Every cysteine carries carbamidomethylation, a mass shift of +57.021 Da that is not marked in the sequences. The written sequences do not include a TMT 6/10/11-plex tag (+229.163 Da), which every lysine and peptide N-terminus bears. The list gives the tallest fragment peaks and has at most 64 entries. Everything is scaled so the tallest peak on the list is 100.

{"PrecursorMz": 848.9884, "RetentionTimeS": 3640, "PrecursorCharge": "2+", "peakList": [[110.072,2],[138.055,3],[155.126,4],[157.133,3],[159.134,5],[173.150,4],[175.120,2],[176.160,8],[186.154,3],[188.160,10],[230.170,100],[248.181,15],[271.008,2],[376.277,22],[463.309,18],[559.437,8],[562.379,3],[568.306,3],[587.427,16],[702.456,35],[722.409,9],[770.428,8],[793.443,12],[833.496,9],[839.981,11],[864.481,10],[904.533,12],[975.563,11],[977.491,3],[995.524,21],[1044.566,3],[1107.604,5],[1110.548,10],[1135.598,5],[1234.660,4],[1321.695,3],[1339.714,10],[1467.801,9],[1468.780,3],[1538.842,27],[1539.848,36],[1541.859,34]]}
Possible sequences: {"KDMAACVSK": 0.99}
Modifications: only the fixed ones; Molecular formula: C64[13C]12H132N15[15N]3O20S2; Share of listed intensity explained: 63%; Cleavages seen: 8 of 8; Protein: Serotransferrin (TF, A0ABI7XZV6); Protein positions: 620-628; Protein's organism: Felis catus; Precursor neutral mass: 1695.962 Da
Peaks accounted for:
tag ion	230.170
y1	376.277
y2	463.309
a1	559.437
y3	562.379
b6(2+)	568.306
b1	587.427
b2	702.456
y4	722.409
y5	793.443
b3	833.496
p-H2O(2+)	839.981
y6	864.481
b4	904.533
b5	975.563
y7	995.524
a6	1107.604
y8	1110.548
b6	1135.598
b7	1234.660
b8	1321.695

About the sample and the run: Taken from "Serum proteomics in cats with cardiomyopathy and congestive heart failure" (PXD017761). The sample was obtained from Felis catus. The digest was prepared with trypsin. The measurements were made on Q Exactive.